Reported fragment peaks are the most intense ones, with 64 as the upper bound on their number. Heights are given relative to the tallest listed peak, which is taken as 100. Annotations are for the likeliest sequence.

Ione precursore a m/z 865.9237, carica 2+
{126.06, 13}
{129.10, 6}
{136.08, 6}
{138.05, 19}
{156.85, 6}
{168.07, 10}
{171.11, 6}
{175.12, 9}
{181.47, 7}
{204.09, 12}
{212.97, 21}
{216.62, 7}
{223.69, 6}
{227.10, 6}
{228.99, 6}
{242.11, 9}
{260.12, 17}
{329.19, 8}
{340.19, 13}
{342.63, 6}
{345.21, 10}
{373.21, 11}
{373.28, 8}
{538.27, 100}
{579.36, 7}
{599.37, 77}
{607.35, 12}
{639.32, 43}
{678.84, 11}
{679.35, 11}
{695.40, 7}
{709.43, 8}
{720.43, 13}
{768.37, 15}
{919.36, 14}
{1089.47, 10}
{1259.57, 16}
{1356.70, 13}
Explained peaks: GL internal 171.11; y1 175.12; b3-H2O 242.11; b3 260.12; a4 345.21; b4 373.21; y4 538.27; y5 639.32; b8-H2O 695.40; y6 768.37; y7 919.36; y9 1089.47; y11 1259.57
Sequence: TTGLVGLAVC(triox)ETPHER
ID confidence: strong, 90%
PTMs: trioxidation on C10 | Elemental formula: C71H119N21O27S | Calculated mass: 1729.8305 Da | Precursor mass error: +1.4 ppm | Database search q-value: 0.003 | Protein: NADH dehydrogenase [ubiquinone] 1 alpha subcomplex subunit 5 (NDUFA5, P23935) | Position in protein: 8-23 | Neutral mass: 1729.833 Da

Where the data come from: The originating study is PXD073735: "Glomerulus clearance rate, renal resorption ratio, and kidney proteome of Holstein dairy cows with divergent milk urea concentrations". In terms of species, the sample is from Bos taurus. Experimental condition: strain: German Holstein; material: kidney cortex and medulla; medium: total mixed ration, 15% crude protein. Digested with trypsin. What were the spectra measured on? Q Exactive HF.